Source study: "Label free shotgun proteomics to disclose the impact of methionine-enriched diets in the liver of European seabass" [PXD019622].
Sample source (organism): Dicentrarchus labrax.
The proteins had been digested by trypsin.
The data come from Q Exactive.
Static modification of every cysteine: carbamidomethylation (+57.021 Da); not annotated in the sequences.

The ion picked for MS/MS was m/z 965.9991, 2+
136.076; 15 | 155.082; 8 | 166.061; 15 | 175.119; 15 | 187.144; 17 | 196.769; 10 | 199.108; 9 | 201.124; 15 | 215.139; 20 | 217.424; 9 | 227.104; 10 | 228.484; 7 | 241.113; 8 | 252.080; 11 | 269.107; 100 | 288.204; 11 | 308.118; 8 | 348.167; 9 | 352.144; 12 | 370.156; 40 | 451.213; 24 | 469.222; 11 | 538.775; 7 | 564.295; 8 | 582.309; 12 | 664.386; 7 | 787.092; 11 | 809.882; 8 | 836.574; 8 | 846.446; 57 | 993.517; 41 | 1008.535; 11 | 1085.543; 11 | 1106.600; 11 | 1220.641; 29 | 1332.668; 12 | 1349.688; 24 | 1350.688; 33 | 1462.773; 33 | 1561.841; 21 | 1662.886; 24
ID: MHTVLENLFPSWISTR [0.99]
Elemental formula: C88H135N23O24S | Calculated monoisotopic mass: 1929.9771 Da | Precursor error: +3.4 ppm | Matched intensity: 72% | Bonds covered: 9 of 15 | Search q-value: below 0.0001 | Protein: Flavin-containing monooxygenase (LOC127350579, A0A8C4DPE2) | Measured neutral mass: 1929.984 Da
Fragment ions: 175.12 (y1), 846.45 (y7), 993.52 (y8), 1106.60 (y9), 1220.64 (y10), 1349.69 (y11), 1462.77 (y12), 1561.84 (y13), 1662.89 (y14), 269.11 (b2), 370.16 (b3), 469.22 (b4), 582.31 (b5), 1085.54 (b9), 1332.67 (y11-NH3), 352.14 (b3-H2O), 451.21 (b4-H2O), 564.30 (b5-H2O), 241.11 (a2), 201.12 (internal TV), 1350.69 (y11 isotope)